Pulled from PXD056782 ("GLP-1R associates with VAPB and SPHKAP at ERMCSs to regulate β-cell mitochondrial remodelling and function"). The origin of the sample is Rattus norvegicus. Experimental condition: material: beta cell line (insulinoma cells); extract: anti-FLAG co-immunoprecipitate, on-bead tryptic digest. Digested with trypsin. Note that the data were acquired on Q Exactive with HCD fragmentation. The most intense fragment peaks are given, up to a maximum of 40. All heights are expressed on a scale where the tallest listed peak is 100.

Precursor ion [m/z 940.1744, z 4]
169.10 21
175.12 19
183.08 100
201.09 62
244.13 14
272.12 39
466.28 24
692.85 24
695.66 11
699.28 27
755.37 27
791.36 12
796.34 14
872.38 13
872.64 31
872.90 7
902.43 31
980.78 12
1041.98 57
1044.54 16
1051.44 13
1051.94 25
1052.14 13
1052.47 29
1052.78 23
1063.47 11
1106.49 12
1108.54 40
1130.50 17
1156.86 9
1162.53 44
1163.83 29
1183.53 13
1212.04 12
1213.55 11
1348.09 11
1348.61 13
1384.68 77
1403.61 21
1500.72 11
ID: none found
Neutral mass: 3756.668 Da